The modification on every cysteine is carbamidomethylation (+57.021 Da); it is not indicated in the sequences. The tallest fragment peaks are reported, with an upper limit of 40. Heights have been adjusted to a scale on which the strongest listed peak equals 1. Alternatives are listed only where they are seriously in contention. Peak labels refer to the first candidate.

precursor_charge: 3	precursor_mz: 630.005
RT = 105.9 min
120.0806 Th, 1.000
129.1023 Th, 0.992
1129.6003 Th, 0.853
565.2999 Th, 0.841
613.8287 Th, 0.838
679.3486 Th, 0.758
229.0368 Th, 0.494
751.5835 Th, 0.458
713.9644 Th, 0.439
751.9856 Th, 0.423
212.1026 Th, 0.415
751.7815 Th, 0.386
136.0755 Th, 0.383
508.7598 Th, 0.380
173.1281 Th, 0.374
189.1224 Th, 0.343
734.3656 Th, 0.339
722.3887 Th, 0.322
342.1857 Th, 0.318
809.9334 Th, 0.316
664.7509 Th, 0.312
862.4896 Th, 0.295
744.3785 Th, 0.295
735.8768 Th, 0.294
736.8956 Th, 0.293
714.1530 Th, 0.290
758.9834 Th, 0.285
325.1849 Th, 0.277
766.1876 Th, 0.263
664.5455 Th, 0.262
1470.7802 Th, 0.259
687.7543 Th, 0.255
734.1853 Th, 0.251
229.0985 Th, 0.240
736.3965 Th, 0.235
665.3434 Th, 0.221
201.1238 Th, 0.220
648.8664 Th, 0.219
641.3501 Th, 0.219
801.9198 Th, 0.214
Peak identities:
- 120.0806: imm. F
- 1129.6003: b(9)
- 565.2999: b(9)++
- 613.8287: b(10)++
- 679.3486: b(11)++
- 508.7598: b(8)++
- 189.1224: y(2)
- 342.1857: int LPM
- 1470.7802: b(12)
Candidate: KVLDFEHFLPMLQTVA 0.90
Modified residues: none | Molecular formula: C89H138N20O23S | Calculated mass: 1886.9964 Da | Share of listed intensity explained: 35% | Protein match: Myosin light polypeptide 6 (MYL6, P60660) | Residues: 63-78 | Organism: Homo sapiens | Observed mass: 1886.993 Da

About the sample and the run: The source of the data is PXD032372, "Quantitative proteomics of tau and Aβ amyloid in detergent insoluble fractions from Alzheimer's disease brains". The analysed material came from Homo sapiens. Recorded for this sample: material: frontal cortex; clinical group: Alzheimer's disease. The protein sample was treated with Lys-N for digestion. Spectra were acquired by HCD fragmentation; the instrument was Orbitrap Eclipse.